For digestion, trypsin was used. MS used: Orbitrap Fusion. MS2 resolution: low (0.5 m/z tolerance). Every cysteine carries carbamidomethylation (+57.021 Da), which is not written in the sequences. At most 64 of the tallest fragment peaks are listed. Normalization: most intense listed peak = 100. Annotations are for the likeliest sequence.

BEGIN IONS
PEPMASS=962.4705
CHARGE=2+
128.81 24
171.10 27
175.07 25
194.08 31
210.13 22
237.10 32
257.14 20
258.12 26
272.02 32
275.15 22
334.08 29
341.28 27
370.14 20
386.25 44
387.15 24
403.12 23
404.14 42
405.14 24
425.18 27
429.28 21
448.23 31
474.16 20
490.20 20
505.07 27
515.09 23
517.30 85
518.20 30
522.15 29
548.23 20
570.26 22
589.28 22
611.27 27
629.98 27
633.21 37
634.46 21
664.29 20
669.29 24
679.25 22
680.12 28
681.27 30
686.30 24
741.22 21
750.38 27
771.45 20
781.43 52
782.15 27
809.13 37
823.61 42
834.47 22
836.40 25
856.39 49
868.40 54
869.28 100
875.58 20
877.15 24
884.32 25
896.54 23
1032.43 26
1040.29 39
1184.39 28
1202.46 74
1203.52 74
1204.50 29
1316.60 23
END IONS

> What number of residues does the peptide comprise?
17 residues.

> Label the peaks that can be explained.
{"275.15": "y_2 +QK", "404.14": "y_3 +E", "517.30": "y_4 +L", "680.12": "y_5 +Y", "781.43": "y_6 +T", "868.40": "y_7 +S", "1202.46": "y_10 +GNY", "884.32": "y_15^2", "257.14": "y_2-H2O", "258.12": "y_2-NH3", "518.20": "y_4 iso1"}

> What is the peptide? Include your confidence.
GVSTTYLGNYSTYLEQK [0.99]

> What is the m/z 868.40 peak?
m/z 868.40 is identified as y_7, representing the last 7 residues (STYLEQK), charge 1+.

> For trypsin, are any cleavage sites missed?
No site was missed.

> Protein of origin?
ABC transporter related (Tery_3394, Q10Z29), residues 233 to 249.